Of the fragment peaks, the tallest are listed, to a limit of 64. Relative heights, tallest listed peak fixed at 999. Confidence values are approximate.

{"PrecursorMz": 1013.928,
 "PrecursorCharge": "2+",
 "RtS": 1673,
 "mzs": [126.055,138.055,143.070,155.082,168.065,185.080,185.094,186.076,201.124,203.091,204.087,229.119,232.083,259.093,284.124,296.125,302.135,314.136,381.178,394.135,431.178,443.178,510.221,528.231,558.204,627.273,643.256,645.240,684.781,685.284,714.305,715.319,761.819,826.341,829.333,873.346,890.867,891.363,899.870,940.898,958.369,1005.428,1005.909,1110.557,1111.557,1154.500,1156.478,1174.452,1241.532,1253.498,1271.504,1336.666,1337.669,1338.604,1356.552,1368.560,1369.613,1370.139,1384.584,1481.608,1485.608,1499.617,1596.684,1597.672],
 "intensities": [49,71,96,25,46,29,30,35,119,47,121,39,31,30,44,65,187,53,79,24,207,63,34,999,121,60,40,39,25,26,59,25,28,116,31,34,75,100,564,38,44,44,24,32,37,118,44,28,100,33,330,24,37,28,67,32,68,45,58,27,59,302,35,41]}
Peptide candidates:
1. DLPSEEDSPREEDPPGEE | 90%
Elemental formula: C82H123N21O39; Bonds covered: 8 of 17; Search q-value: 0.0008; From protein: Carbonic anhydrase 9 (CA9, Q16790); Organism: Homo sapiens; Observed mass: 2025.841 Da
Peak assignments:
528.231  y5
899.870  y16++
1499.617  b13
431.178  y4
558.204  internal-PSEED
201.124  a2
1154.500  y10
891.363  y16-NH3++
1241.532  y11
381.178  internal-PPGE
890.867  y16-H2O++
1356.552  y12
296.125  internal-PSE-H2O
443.178  internal-PSEE
627.273  internal-PREED
1485.608  y13
1384.584  b12
314.136  internal-PSE
284.124  internal-PGE
643.256  y6
229.119  b2
645.240  internal-PSEEDS
1596.684  b14
873.346  b8
510.221  y5-H2O
259.093  y2-H2O
185.094  internal-PS
1481.608  b13-H2O
155.082  internal-PG

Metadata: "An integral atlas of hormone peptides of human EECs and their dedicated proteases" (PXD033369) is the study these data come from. Sample from Homo sapiens. Human ileum-derived organoids with doxycycline-inducible NEUROG3 were differentiated into enteroendocrine cells to study prohormone processing. CRISPR-Cas9 knockouts of hormone-processing proteases (PCSK1, PCSK2, PCSK1/PCSK2, CPE, CPB1 and others) were compared with parental and wild-type sibling clones by peptidomics of intracellular lysates and stimulated secretomes, in technical triplicates. Sample details: genotype: wild type. A protease was not used on the sample before the peptides were measured. Recorded on Orbitrap Exploris 480.